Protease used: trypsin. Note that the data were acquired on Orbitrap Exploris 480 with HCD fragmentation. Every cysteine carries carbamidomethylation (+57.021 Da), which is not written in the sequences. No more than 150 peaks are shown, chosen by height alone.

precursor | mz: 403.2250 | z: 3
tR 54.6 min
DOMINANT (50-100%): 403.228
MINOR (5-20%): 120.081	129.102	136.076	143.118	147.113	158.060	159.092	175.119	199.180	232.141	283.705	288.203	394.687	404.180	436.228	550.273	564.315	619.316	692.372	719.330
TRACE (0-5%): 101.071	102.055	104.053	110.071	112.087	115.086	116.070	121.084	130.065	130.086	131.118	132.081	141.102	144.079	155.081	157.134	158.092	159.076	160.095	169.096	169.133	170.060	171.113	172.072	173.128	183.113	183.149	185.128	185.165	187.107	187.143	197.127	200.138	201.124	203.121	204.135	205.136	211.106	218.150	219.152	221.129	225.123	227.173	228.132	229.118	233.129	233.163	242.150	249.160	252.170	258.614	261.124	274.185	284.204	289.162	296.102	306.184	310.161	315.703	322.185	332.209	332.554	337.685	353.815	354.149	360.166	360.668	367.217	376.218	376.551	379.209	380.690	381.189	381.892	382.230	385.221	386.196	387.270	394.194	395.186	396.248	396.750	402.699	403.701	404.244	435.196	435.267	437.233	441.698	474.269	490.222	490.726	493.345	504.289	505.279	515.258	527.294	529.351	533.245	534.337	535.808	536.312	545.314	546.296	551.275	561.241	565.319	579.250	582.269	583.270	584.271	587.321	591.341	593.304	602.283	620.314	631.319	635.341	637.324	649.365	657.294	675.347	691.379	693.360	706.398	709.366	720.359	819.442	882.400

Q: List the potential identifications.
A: M(ox)IKVGINGFGR, high

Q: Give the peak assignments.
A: imm. M at 104.053, imm. R-NH3 at 112.087, imm. F at 120.081, imm. F isotope at 121.084, y1-NH3 at 158.092, y1 at 175.119, b2-CH4SO at 197.127, y2 at 232.141, a2 at 233.129, b2 at 261.124, y3 at 379.209, precursor-CH4SO^3 at 381.892, precursor-CH4SO^3 isotope at 382.230, precursor^3 at 403.228, y4 at 436.228, y4 isotope at 437.233, y9^2 at 474.269, b5-H2O at 527.294, y5-NH3 at 533.245, b5 at 545.314, y5 at 550.273, y5 isotope at 551.275, y8 at 819.442

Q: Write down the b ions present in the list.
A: b2 and b5.

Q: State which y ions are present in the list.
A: y1, y2, y3, y4, y5, y8 and y9.

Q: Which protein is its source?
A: Glyceraldehyde-3-phosphate dehydrogenase (BT_4263, Q89ZV8, Bacteroides thetaiotaomicron), residues 1 to 11 (shared; other genes: 2).